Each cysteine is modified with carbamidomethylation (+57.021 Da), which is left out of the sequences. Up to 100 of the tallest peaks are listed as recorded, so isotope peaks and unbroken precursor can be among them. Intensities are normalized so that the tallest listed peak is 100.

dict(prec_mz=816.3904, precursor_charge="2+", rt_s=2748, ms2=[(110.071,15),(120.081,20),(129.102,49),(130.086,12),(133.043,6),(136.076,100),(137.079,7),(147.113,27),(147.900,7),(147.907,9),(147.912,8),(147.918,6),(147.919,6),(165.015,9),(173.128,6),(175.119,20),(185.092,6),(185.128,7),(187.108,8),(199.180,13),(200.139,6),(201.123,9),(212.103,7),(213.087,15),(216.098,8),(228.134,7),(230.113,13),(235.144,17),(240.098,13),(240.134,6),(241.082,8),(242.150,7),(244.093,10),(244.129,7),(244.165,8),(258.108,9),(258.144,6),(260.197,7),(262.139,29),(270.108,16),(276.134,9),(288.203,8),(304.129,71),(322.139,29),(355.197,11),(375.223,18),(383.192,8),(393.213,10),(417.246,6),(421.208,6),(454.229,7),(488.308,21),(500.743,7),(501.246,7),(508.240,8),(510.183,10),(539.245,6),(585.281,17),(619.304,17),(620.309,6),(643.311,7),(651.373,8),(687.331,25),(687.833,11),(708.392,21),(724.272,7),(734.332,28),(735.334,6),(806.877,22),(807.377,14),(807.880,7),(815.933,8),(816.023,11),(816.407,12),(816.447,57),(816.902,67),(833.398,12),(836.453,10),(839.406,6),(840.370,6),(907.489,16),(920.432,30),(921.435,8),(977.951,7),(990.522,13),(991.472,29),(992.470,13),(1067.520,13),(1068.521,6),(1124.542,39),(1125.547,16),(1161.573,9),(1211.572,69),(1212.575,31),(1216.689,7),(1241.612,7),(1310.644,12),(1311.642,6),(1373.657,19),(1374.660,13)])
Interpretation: GTYVSGCAQGYLIDK - high
Monoisotopic mass: 1630.7661 Da
Error: +0.1 ppm
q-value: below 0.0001
Source protein: L-proline glycine betaine binding ABC transporter protein ProX (proX, A0AA86AIF1)
Location: 114-128
Organism: Sulfurospirillum multivorans
Order not fixed by the main ion series: G1-Y3
Peak assignments: 129.102 -> y1-H2O, 130.086 -> y1-NH3, 133.043 -> imm C(cam), 136.076 -> imm Y, 137.079 -> imm Y M+1, 147.113 -> y1, 244.129 -> y2-H2O, 262.139 -> y2, 304.129 -> b3-H2O, 322.139 -> b3, 375.223 -> y3, 393.213 -> a4, 421.208 -> b4, 488.308 -> y4, 508.240 -> b5, 651.373 -> y5, 708.392 -> y6, 836.453 -> y7, 907.489 -> y8, 1067.520 -> y9, 1068.521 -> y9 M+1, 1124.542 -> y10, 1125.547 -> y10 M+1, 1211.572 -> y11, 1212.575 -> y11 M+1, 1310.644 -> y12, 1311.642 -> y12 M+1

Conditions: Species listed for the study: Sulfurospirillum multivorans and Sulfurospirillum cavolei NBRC 109482. The proteins underwent trypsin digestion. How were the spectra acquired? On Orbitrap Fusion, using HCD.